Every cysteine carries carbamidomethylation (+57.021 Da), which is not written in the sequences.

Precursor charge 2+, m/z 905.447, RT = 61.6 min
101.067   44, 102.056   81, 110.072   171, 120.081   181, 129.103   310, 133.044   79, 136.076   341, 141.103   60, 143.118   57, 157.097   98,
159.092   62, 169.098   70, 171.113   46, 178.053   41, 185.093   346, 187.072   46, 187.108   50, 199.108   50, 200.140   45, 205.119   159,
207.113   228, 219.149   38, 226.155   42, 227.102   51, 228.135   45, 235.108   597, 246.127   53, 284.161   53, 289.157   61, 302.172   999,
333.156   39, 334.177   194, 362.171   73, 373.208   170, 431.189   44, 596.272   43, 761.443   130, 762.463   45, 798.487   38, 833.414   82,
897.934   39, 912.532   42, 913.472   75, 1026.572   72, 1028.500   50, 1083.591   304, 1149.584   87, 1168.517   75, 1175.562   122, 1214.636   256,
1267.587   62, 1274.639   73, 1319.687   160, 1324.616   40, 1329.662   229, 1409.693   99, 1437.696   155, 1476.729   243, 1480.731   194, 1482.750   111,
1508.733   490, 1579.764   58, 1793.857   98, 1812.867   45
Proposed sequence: YAVFDMGNNRVGLAPSV
Assignment confidence: 99%
Intensity explained: 75%; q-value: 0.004; From protein: Gastricsin (Pgc, Q9D7R7); Species: Mus musculus
Peak assignments: 302.172 y3, 235.108 b2, 1508.733 b14, 185.093 int(PS), 136.076 Imm-Y, 129.103 int(VG-CO), 1083.591 y11, 1214.636 y12, 1476.729 y14, 1329.662 y13, 207.113 a2, 334.177 b3, 1480.731 a14, 120.081 Imm-F, 373.208 y4, 205.119 y2, 1437.696 b13, 1409.693 a13, 157.097 int(VG), 1168.517 b10, 362.171 int(VFD), 1026.572 y10, 169.098 int(AP), 1267.587 b11, 141.103 int(AP-CO), 143.118 int(AV-CO), 284.161 y3-H2O, 187.108 y2-H2O, 171.113 int(AV), 596.272 b5, 912.532 y9, 1324.616 b12, 798.487 y8

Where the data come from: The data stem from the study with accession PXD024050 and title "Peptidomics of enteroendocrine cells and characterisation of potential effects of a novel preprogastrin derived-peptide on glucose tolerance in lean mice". Organism: Mus musculus. The peptides were measured without protease digestion. Spectra from Q Exactive.